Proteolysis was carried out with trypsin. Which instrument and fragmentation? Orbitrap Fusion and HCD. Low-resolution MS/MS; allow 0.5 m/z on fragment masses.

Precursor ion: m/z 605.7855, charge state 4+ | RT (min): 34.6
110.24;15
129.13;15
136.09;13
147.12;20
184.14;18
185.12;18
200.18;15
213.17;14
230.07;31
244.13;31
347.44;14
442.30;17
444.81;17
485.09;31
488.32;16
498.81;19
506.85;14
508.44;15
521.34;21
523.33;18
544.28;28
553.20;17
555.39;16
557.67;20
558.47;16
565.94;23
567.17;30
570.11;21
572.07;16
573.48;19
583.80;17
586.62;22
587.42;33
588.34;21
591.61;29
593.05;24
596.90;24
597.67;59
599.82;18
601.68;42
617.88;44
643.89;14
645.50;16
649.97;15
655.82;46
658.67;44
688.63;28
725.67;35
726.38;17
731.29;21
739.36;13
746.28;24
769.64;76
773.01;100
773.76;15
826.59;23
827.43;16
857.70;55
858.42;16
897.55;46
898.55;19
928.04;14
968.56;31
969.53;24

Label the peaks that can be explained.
[(147.12, "y1 +K"), (347.44, "y3 +TV"), (567.17, "y5 +GY"), (739.36, "y7 +GD"), (826.59, "y8 +S"), (897.55, "y9 +A"), (968.56, "y10 +A"), (645.50, "y13(2+) +LAH"), (488.32, "y15(3+) +GD"), (857.70, "y17(2+) +HD"), (617.88, "y18(3+) +H"), (688.63, "y20(3+) +VL"), (769.64, "y22(3+) +DQ"), (230.07, "b2 +ND"), (658.67, "b12(2+)"), (129.13, "y1-H2O"), (213.17, "b2-NH3"), (485.09, "b13(3+) or y10(2+)"), (553.20, "y11(2+) or b5-NH3"), (731.29, "y15(2+) or y21(3+)"), (601.68, "precursor-H2O(4+)"), (110.24, "immonium H"), (136.09, "immonium Y"), (827.43, "y8 M+1"), (898.55, "y9 M+1"), (969.53, "y10 M+1")]

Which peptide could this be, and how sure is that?
NDQVLHHDGDLAHAASGDGYTVK
How sure: 0.99